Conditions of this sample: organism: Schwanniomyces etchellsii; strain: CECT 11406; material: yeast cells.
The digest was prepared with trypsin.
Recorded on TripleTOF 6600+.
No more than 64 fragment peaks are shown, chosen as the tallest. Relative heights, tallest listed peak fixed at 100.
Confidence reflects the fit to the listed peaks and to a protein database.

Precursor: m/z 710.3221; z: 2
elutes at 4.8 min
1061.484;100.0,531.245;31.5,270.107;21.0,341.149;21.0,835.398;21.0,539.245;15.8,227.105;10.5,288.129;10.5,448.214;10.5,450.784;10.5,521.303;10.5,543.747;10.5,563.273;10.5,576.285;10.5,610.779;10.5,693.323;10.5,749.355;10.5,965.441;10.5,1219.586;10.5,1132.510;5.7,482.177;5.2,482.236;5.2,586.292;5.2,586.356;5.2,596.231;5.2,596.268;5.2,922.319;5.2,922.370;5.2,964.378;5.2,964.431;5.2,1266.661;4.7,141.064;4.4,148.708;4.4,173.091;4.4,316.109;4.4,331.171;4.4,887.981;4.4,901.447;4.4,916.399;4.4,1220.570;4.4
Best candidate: AESAPESTGNEATR (90%)
PTMs: none
Molecular formula: C55H90N18O26
Precursor mass error: +1.6 ppm
Matched intensity: 42%
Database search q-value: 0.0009
Order taken from the database: A1-S3, E6-R14
Labelled peaks:
ion	m/z
y_9	964.43
y_10	1061.48
y_10²⁺	531.25
y_11	1132.51
b_3-H2O	270.11
b_4-H2O	341.15
a_2	173.09